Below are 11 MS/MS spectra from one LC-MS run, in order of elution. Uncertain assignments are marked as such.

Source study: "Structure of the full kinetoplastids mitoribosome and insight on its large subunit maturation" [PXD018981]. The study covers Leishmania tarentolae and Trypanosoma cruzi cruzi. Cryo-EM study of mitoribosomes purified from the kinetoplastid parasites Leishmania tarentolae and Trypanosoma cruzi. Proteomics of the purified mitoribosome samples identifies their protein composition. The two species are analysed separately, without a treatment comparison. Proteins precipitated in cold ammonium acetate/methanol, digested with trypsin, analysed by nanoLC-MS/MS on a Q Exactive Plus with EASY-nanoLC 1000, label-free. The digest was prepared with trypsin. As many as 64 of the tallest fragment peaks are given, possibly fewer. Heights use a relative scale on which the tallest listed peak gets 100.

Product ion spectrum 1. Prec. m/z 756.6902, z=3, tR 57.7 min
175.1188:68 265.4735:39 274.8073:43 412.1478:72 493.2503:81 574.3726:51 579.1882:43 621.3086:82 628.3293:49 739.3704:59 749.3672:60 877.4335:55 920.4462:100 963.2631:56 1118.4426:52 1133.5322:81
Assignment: N[+0.9840]GGQAPPQQQQQQQQQGGFGR (prob. 75%) / NGGQ[+0.9840]APPQQQQQQQQQGGFGR (prob. 10%) / something unlisted (prob. 15%)
Fragment ions, taking the likeliest candidate: 175.1188 = y1, 412.1478 = b5-NH3, 493.2503 = y5, 621.3086 = y6, 749.3672 = y7, 877.4335 = y8, 920.4462 = y16++, 1133.5322 = y10

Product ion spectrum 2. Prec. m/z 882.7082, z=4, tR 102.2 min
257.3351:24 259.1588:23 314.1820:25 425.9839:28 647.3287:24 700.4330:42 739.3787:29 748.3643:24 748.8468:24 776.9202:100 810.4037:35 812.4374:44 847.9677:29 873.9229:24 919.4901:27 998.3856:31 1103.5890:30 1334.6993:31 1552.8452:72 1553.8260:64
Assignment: GLGGGGGGVTM[+15.9949]PAHAVAAAAAAAAAPGAAAQEEVPKAEKK at M+1 (prob. 60%) / something unlisted (prob. 40%)
Fragment ions: 700.4330 = y6, 739.3787 = b18++, 776.9202 = y15++, 810.4037 = b20++, 812.4374 = y16++, 847.9677 = y17++, 1552.8452 = y15

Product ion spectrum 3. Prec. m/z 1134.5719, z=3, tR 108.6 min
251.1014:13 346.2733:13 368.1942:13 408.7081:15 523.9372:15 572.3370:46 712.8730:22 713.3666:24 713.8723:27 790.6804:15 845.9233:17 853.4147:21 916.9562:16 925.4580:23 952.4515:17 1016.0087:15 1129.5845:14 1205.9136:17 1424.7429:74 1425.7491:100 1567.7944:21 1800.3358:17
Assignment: GLGGGGGGVTM[+15.9949]PAHAVAAAAAAAAAPGAAAQEEVPKAEK at M+3 (prob. 55%) / something unlisted (prob. 45%)
Fragment ions: 368.1942 = int. PGAAA, 572.3370 = y5, 712.8730 = y14++, 713.3666 = b10, 845.9233 = b21++, 916.9562 = b23++, 1424.7429 = y14, 1425.7491 = y14 13C

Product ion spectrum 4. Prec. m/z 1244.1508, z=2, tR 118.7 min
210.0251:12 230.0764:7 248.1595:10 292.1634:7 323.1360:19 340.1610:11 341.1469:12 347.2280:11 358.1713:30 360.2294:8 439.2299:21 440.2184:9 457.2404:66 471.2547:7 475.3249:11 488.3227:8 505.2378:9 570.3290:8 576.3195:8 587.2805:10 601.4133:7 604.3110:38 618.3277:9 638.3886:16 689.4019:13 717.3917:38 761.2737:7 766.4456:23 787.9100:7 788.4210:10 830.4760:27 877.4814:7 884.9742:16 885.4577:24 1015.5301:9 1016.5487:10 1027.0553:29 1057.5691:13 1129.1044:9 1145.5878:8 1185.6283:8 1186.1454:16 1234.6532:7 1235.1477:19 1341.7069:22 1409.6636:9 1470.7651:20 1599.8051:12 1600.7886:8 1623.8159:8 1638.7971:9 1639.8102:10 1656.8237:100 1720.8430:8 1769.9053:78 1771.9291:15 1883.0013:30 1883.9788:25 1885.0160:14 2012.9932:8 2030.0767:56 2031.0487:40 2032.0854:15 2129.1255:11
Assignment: DNKVFILGEEVGQYQGAYKVTK at M+1 (prob. 99%)
Fragment ions: 230.0764 = b2, 248.1595 = y2, 292.1634 = int. YK, 340.1610 = b3-H2O, 341.1469 = b3-NH3, 347.2280 = y3, 358.1713 = b3, 360.2294 = int. VFI, 439.2299 = b4-H2O, 440.2184 = b4-NH3, 457.2404 = b4, 475.3249 = y4, 488.3227 = int. KVFI, 587.2805 = b5-NH3, 604.3110 = b5, 638.3886 = y5, 689.4019 = a6, 717.3917 = b6, 766.4456 = y7, 787.9100 = b14-H2O++, 830.4760 = b7, 877.4814 = y8-NH3, 885.4577 = y16++, 1015.5301 = y18++, 1016.5487 = b9, 1057.5691 = y9, 1129.1044 = y20++, 1145.5878 = b10, 1185.6283 = y10, 1186.1454 = y21++, 1234.6532 = precursor-H2O++, 1235.1477 = precursor-NH3++, 1341.7069 = y12, 1470.7651 = y13, 1599.8051 = y14, 1638.7971 = y15-H2O, 1639.8102 = y15-NH3, 1656.8237 = y15, 1720.8430 = b15, 1769.9053 = y16, 1883.0013 = y17, 2030.0767 = y18, 2129.1255 = y19

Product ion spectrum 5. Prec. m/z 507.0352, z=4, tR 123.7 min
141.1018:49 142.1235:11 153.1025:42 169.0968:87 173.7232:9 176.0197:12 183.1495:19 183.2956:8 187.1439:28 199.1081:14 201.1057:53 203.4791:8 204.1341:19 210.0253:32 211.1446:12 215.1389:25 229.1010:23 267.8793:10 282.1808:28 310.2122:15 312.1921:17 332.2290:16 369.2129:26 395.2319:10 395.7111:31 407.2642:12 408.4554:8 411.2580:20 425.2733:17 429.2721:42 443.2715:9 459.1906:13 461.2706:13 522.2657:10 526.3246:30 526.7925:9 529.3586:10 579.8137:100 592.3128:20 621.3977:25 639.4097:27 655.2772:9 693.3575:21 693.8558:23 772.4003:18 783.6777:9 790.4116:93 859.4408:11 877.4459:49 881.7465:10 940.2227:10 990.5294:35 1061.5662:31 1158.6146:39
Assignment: LTITPIPMPALSPTMEKGK (prob. 99%)
Fragment ions: 141.1018 = int. PA-CO, 169.0968 = int. PA, 183.1495 = int. PI-CO, 187.1439 = a2, 199.1081 = int. TP, 201.1057 = int. PM-CO, 204.1341 = y2, 211.1446 = int. PI, 215.1389 = b2, 229.1010 = int. PM, 282.1808 = int. PAL, 310.2122 = b3-H2O, 312.1921 = int. ITP, 332.2290 = y3, 369.2129 = int. PALS, 395.7111 = y7++, 411.2580 = b4-H2O, 425.2733 = int. ITPI, 429.2721 = b4, 459.1906 = int. PTME, 461.2706 = y4, 526.3246 = b5, 579.8137 = y11++, 592.3128 = y5, 621.3977 = b6-H2O, 639.4097 = b6, 693.3575 = y6, 693.8558 = y13++, 772.4003 = y7-H2O, 790.4116 = y7, 859.4408 = y8-H2O, 877.4459 = y8, 990.5294 = y9, 1061.5662 = y10, 1158.6146 = y11

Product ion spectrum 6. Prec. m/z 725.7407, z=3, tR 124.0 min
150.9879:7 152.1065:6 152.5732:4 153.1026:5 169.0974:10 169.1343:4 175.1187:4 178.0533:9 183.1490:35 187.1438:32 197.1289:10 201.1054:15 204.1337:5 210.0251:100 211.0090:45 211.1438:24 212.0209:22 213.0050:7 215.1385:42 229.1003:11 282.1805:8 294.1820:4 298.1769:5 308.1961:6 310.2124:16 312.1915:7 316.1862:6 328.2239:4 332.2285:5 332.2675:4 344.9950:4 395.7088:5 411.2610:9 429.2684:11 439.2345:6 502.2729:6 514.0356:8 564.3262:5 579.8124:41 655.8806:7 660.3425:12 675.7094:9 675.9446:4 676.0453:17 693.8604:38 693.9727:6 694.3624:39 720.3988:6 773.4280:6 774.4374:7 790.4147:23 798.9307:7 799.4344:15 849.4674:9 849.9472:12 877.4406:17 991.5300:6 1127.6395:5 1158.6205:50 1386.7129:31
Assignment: FLTITPIPMPALSPTMEKGK at M+3 (prob. 90%)
Fragment ions: 204.1337 = y2, 282.1805 = int. PAL, 294.1820 = int. ITP-H2O, 298.1769 = int. LSP, 308.1961 = int. PIP, 310.2124 = int. LTI-H2O, 312.1915 = int. ITP, 316.1862 = int. TIT, 328.2239 = int. LTI, 332.2285 = y3, 395.7088 = y7++, 429.2684 = int. LTIT, 439.2345 = y8++, 579.8124 = y11++, 675.7094 = y19+++, 676.0453 = y19+++ 13C, 693.8604 = y13++, 694.3624 = y13++ 13C, 790.4147 = y7, 798.9307 = y15++, 799.4344 = y15++ 13C, 849.4674 = y16++, 877.4406 = y8, 1158.6205 = y11, 1386.7129 = y13

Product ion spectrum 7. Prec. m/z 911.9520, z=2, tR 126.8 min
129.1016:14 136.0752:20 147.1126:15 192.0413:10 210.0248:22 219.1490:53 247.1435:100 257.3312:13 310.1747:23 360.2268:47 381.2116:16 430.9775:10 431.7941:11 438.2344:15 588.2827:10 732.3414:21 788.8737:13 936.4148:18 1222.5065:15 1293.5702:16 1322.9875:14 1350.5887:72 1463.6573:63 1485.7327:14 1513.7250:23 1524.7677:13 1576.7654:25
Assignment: no reliable match

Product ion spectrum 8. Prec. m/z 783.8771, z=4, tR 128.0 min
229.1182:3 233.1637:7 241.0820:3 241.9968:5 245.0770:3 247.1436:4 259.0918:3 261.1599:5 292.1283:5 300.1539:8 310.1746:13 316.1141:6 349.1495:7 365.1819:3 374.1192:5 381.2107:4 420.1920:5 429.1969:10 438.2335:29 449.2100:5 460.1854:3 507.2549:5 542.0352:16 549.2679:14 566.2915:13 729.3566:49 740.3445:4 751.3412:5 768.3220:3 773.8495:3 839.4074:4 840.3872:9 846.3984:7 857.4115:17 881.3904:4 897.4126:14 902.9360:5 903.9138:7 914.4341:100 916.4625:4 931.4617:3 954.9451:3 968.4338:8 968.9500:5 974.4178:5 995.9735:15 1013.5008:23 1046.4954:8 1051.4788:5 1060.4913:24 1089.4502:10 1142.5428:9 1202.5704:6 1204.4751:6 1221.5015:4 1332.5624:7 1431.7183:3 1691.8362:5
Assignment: ALDEEMERDN[+0.9840]KVFILGEEVGQYQGAYK (prob. 98%)
Fragment ions: 229.1182 = int. LD, 233.1637 = int. FI-CO, 241.0820 = int. EE-H2O, 245.0770 = int. DE, 247.1436 = int. VF, 259.0918 = int. EE, 261.1599 = int. FI, 292.1283 = int. QY, 300.1539 = b3, 310.1746 = y2, 316.1141 = int. GEE, 349.1495 = int. GQY, 365.1819 = y6++, 374.1192 = int. DEE, 381.2107 = y3, 429.1969 = b4, 438.2335 = y4, 449.2100 = y8-NH3++, 507.2549 = y9++, 549.2679 = y5-NH3, 566.2915 = y5, 729.3566 = y6, 840.3872 = y7-NH3, 846.3984 = b14++, 857.4115 = y7, 897.4126 = y8-NH3, 902.9360 = b15++, 914.4341 = y8, 974.4178 = b8, 995.9735 = b17++, 1013.5008 = y9, 1051.4788 = b18-H2O++, 1060.4913 = b18++, 1089.4502 = b9, 1142.5428 = y10, 1202.5704 = b21++, 1204.4751 = b10, 1332.5624 = b11

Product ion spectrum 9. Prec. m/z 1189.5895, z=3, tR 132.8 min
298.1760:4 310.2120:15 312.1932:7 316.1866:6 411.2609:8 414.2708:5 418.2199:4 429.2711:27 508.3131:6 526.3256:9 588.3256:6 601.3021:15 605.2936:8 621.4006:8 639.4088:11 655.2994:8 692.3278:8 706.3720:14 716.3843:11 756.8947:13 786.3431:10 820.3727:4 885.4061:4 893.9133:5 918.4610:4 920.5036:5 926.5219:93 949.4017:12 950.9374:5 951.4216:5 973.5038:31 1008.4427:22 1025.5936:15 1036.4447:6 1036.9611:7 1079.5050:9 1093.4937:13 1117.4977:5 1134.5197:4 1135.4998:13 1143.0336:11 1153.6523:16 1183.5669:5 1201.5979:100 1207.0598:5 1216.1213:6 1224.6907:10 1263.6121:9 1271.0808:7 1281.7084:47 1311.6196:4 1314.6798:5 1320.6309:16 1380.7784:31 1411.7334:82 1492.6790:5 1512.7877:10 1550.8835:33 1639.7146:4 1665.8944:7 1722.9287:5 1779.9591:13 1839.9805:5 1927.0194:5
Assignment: GKGGSMHMYSVKNN[+0.9840]FFGGNGIVGAQVPIGAGLGWR at M+2 (prob. 35%) / GKGGSMHMYSVKN[+0.9840]NFFGGNGIVGAQVPIGAGLGWR at M+2 (prob. 30%) / GKGGSMHMYSVKNNFFGGN[+0.9840]GIVGAQVPIGAGLGWR at M+2 (prob. 20%)
Fragment ions, taking the likeliest candidate: 310.2120 = int. VPI, 418.2199 = y3, 588.3256 = y5, 655.2994 = b7, 716.3843 = y7, 786.3431 = b8, 820.3727 = b15++, 885.4061 = b16-NH3++, 893.9133 = b16++, 926.5219 = y9, 949.4017 = b9, 950.9374 = b18++, 1008.4427 = a10, 1025.5936 = y10, 1036.4447 = b10, 1117.4977 = b11-H2O, 1135.4998 = b11, 1153.6523 = y11, 1224.6907 = y12, 1263.6121 = b12, 1281.7084 = y13, 1311.6196 = b26-NH3++, 1380.7784 = y14, 1492.6790 = b14, 1550.8835 = y16

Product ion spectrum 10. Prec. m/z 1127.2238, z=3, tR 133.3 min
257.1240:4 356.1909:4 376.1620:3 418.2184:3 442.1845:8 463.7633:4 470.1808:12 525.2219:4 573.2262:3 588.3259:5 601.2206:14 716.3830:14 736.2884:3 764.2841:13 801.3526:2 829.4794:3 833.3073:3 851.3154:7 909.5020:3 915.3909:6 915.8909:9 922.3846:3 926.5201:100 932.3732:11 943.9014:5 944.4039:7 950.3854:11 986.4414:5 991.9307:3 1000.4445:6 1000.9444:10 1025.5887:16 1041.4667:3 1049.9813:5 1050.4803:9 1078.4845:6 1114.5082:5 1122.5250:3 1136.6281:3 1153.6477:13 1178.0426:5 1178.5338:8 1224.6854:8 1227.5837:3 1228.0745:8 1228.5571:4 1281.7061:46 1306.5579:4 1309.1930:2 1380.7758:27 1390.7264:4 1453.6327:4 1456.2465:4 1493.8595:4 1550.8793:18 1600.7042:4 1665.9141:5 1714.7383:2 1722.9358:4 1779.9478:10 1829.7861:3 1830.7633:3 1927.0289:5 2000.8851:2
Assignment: GGSMHMYSVKNNFFGGN[+0.9840]GIVGAQVPIGAGLGWR (prob. 99%)
Fragment ions: 257.1240 = int. GAQ, 356.1909 = int. VGAQ, 376.1620 = int. NNF, 418.2184 = y3, 442.1845 = a5, 463.7633 = y9++, 470.1808 = b5, 573.2262 = a6, 588.3259 = y5, 601.2206 = b6, 716.3830 = y7, 736.2884 = a7, 764.2841 = b7, 833.3073 = b8-H2O, 851.3154 = b8, 909.5020 = y9-NH3, 915.3909 = b17++, 915.8909 = b17++ 13C, 922.3846 = a9, 926.5201 = y9, 932.3732 = b9-H2O, 943.9014 = b18++, 944.4039 = b18++ 13C, 950.3854 = b9, 991.9307 = b19-NH3++, 1000.4445 = b19++, 1000.9444 = b19++ 13C, 1025.5887 = y10, 1041.4667 = b20-NH3++, 1049.9813 = b20++, 1050.4803 = a10, 1078.4845 = b10, 1136.6281 = y11-NH3, 1153.6477 = y11, 1178.0426 = b23++, 1224.6854 = y12, 1227.5837 = b24++, 1281.7061 = y13, 1306.5579 = b12, 1380.7758 = y14, 1453.6327 = b13, 1493.8595 = y15, 1550.8793 = y16, 1600.7042 = b14, 1665.9141 = y17, 1714.7383 = b16, 1722.9358 = y18, 1779.9478 = y19, 1829.7861 = b17, 1927.0289 = y20

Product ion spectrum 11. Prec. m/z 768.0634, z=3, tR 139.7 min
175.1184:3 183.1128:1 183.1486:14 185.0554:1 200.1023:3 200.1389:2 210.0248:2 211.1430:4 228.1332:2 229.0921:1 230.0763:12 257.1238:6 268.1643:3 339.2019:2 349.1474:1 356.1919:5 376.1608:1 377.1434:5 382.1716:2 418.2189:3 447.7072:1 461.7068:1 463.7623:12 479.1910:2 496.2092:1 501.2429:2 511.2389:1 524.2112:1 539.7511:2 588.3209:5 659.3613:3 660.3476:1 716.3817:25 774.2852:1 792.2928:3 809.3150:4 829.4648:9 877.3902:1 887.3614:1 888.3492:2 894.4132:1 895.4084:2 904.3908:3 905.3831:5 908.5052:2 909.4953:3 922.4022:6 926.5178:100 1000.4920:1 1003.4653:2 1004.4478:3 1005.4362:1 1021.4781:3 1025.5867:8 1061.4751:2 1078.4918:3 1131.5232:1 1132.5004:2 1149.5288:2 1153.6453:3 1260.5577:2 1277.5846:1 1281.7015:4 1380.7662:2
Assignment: NN[+0.9840]FFGGNGIVGAQVPIGAGLGWR (prob. 70%) / N[+0.9840]NFFGGNGIVGAQVPIGAGLGWR (prob. 25%)
Too few site-determining ions to place the modification firmly.
Fragment ions, taking the likeliest candidate: 175.1184 = y1, 183.1486 = int. PI-CO, 200.1023 = int. AQ, 200.1389 = int. QV-CO, 211.1430 = int. PI, 228.1332 = int. QV, 229.0921 = int. GGN, 230.0763 = b2, 257.1238 = int. GAQ, 268.1643 = int. PIG, 339.2019 = int. PIGA, 349.1474 = a3, 356.1919 = int. VGAQ, 376.1608 = int. FGGN, 377.1434 = b3, 418.2189 = y3, 463.7623 = y9++, 524.2112 = b4, 588.3209 = y5, 659.3613 = y6, 716.3817 = y7, 792.2928 = b8-NH3, 809.3150 = b8, 829.4648 = y8, 894.4132 = a9, 904.3908 = b9-H2O, 905.3831 = b9-NH3, 909.4953 = y9-NH3, 922.4022 = b9, 926.5178 = y9, 1003.4653 = b10-H2O, 1004.4478 = b10-NH3, 1021.4781 = b10, 1025.5867 = y10, 1078.4918 = b11, 1131.5232 = b12-H2O, 1132.5004 = b12-NH3, 1149.5288 = b12, 1153.6453 = y11, 1260.5577 = b13-NH3, 1277.5846 = b13, 1281.7015 = y13, 1380.7662 = y14